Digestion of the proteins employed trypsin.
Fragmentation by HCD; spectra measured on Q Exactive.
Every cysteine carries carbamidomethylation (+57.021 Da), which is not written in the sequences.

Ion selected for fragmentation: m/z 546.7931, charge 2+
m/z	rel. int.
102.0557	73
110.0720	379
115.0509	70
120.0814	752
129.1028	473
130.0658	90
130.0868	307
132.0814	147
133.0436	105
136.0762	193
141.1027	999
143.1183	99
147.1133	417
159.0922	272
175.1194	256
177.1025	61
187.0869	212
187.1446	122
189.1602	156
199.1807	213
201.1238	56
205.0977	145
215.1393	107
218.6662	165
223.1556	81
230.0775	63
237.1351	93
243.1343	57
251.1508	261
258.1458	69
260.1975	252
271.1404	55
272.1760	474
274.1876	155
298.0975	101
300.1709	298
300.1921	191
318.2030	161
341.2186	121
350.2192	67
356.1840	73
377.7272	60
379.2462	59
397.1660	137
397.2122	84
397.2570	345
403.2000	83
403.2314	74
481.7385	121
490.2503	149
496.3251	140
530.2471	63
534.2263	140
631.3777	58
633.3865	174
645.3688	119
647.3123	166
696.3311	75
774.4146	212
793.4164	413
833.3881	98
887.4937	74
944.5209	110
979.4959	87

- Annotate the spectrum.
  imm(H) 110.07, y1-H2O+ 129.10, y1-NH3+ 130.09, imm(C(cam)) 133.04, y1+ 147.11, imm(W) 159.09, y2+ 260.20, a2+ 272.18, b2+ 300.17, internal VHL 350.22, y3-H2O+ 379.25, internal CHV 397.17, y6++ 397.21, y3+ 397.26, y7-NH3++ 481.74, y7++ 490.25, y4+ 496.33, internal CHVH 534.23, y5+ 633.39, b5+ 696.33, y6+ 793.42, b6+ 833.39, y7+ 979.50

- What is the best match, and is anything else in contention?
  LWCHVHLK [0.99]

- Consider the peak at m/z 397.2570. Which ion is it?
  Assignment for m/z 397.2570: y3+, i.e. the last 3 residues (HLK), charge 1+.

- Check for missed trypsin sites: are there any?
  It has none.